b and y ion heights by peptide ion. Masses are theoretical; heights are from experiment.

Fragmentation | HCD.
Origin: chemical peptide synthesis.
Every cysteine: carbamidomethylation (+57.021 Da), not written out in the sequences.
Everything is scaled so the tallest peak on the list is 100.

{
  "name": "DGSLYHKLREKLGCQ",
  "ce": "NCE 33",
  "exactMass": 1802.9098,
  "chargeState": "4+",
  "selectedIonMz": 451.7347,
  "mz_values": [147.076, 173.056, 260.088, 307.107, 337.151, 364.129, 423.568, 445.729, 477.213, 477.922, 480.937, 499.944, 502.271, 515.617, 544.628, 553.287, 563.635, 566.319, 605.308, 634.848, 716.380, 772.922, 1003.535, 1131.630],
  "intensity_values": [100, 38, 12, 9, 3, 4, 25, 2, 3, 50, 2, 4, 25, 52, 61, 12, 62, 33, 2, 53, 50, 9, 2, 2],
  "assignment": ["y1", "b2", "b3", "y2", "b6^2+", "y3", "y10^3+", "y7^2+", "y4", "y11^3+", "b12^3+", "b13^3+", "y8^2+", "y12^3+", "y13^3+", "b14^3+", "y14^3+", "y9^2+", "y5", "y10^2+", "y11^2+", "y12^2+", "y8", "y9"]
}

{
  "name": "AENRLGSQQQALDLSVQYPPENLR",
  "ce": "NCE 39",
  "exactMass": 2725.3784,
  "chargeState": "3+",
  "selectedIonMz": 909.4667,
  "mz_values": [175.119, 201.087, 288.203, 314.674, 315.130, 363.201, 402.246, 428.717, 471.231, 492.746, 531.289, 556.776, 584.315, 592.294, 628.341, 641.337, 706.350, 725.394, 728.369, 856.427, 888.457, 984.486, 1001.503, 1016.516, 1112.544, 1115.584, 1183.581, 1202.616, 1296.666, 1315.700, 1411.692, 1430.727, 1611.808],
  "intensity_values": [21, 6, 7, 7, 2, 11, 17, 3, 19, 9, 6, 10, 9, 12, 35, 11, 2, 100, 11, 20, 33, 18, 4, 21, 9, 12, 8, 14, 3, 4, 16, 5, 2],
  "assignment": ["y1", "b2", "y2", "y5^2+", "b3", "y6^2+", "y3", "b8^2+", "b4", "b9^2+", "y4", "b10^2+", "b5", "b11^2+", "y5", "b6", "b13^2+", "y6", "b7", "b8", "y7", "b9", "b18^2+", "y8", "b10", "y9", "b11", "y10", "b12", "y11", "b13", "y12", "b15"]
}

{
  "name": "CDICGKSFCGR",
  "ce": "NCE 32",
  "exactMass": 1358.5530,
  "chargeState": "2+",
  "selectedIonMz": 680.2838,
  "mz_values": [175.119, 232.140, 276.065, 377.687, 389.149, 392.171, 486.213, 539.240, 542.755, 549.180, 600.268, 606.201, 626.271, 754.366, 811.388, 971.419, 1084.503, 1199.530],
  "intensity_values": [20, 9, 100, 3, 34, 8, 33, 16, 30, 5, 18, 3, 61, 14, 72, 84, 21, 5],
  "assignment": ["y1", "y2", "b2", "y6^2+", "b3", "y3", "y8^2+", "y4", "y9^2+", "b4", "y10^2+", "b5", "y5", "y6", "y7", "y8", "y9", "y10"]
}

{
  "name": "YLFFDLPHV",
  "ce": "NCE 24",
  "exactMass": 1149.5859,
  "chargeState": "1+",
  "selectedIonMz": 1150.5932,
  "mz_values": [255.145, 352.198, 465.282, 580.309, 686.318, 727.377, 799.403, 874.446, 1033.514],
  "intensity_values": [6, 100, 14, 8, 7, 4, 21, 8, 14],
  "assignment": ["y2", "y3", "y4", "y5", "b5", "y6", "b6", "y7", "b8"]
}

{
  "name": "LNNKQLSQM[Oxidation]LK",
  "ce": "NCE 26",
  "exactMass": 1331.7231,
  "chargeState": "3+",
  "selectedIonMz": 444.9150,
  "mz_values": [147.113, 228.134, 260.197, 299.669, 311.665, 342.177, 356.211, 368.207, 399.727, 407.232, 470.272, 496.284, 535.291, 553.305, 598.331, 610.327, 622.323, 711.415, 735.407, 863.466, 991.560],
  "intensity_values": [9, 13, 5, 3, 5, 1, 3, 3, 2, 13, 7, 12, 19, 43, 25, 100, 62, 3, 24, 15, 3],
  "assignment": ["y1", "b2", "y2", "b5^2+", "y5^2+", "b3", "b6^2+", "y6^2+", "b7^2+", "y3", "b4", "y8^2+", "y4", "y9^2+", "b5", "y10^2+", "y5", "b6", "y6", "y7", "y8"]
}